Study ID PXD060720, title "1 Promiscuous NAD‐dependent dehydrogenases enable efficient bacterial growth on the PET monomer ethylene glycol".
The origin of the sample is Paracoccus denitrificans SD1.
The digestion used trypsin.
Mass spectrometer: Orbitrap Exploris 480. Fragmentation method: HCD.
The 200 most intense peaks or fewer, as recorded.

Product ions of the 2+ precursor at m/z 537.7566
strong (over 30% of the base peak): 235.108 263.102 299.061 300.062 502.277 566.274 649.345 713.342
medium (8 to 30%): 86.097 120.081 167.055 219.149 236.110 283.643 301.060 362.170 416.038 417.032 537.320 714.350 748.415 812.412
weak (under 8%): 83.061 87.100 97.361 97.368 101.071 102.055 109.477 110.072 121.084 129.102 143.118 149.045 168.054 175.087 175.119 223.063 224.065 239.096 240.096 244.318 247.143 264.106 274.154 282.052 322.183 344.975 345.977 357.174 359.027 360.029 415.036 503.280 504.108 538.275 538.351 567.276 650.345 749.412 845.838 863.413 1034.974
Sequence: DFVFPM(ox)FR, probability 99%
PTMs: oxidation on M6
Monoisotopic mass: 1073.5004 Da
Precursor neutral mass: 1073.499 Da
Residues the ladder does not order: D1-F2, P5-M6
Explained peaks:
m/z 120.081: Imm-F
m/z 121.084: Imm-F M+1
m/z 175.119: y1
m/z 219.149: int(FV-CO)
m/z 235.108: a2
m/z 236.110: a2 M+1
m/z 247.143: int(FV)
m/z 263.102: b2
m/z 264.106: b2 M+1
m/z 283.643: y4^2+
m/z 322.183: y2
m/z 357.174: y5^2+
m/z 362.170: b3
m/z 502.277: y4-CH4SO
m/z 503.280: y4-CH4SO M+1
m/z 566.274: y4
m/z 567.276: y4 M+1
m/z 649.345: y5-CH4SO
m/z 650.345: y5-CH4SO M+1
m/z 713.342: y5
m/z 714.350: y5 M+1
m/z 748.415: y6-CH4SO
m/z 812.412: y6